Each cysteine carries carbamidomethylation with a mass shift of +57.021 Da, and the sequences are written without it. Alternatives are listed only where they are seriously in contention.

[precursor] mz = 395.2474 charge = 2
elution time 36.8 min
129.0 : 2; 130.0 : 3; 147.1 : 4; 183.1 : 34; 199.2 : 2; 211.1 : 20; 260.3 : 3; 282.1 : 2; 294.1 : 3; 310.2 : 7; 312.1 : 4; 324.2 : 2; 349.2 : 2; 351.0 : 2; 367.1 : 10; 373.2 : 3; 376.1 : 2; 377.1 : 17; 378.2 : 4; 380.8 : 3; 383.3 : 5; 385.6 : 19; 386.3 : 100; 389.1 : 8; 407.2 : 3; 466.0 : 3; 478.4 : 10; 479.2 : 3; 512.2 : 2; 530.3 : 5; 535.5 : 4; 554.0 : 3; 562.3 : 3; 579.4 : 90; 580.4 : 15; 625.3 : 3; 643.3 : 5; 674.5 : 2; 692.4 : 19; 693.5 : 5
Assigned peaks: 147.1 y1, 260.3 y2, 407.2 y3, 478.4 y4, 579.4 y5, 692.4 y6, 211.1 b2, 312.1 b3, 383.3 b4, 530.3 b5, 643.3 b6, 129.0 y1-H2O, 130.0 y1-NH3, 562.3 y5-NH3, 674.5 y6-H2O, 294.1 b3-H2O, 512.2 b5-H2O, 625.3 b6-H2O, 183.1 a2, 386.3 precursor-H2O²⁺, 479.2 y4 13C, 580.4 y5 13C, 693.5 y6 13C
Proposed sequence: PLTAFLK
Confidence in the match: 0.99
Explained intensity: 78%
Cleavages seen: 6 of 6
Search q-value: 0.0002
Precursor neutral mass: 788.480 Da
Peptide ends: one end was not made by the enzyme
Order taken from the database: none

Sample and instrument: Recorded for this sample: run type: standard; material: synthetic tryptic peptide pool. Setup: Orbitrap Fusion ETD, CID. Expect fragment mass errors of up to 0.5 m/z. No biological sample was used; the peptides were synthesised.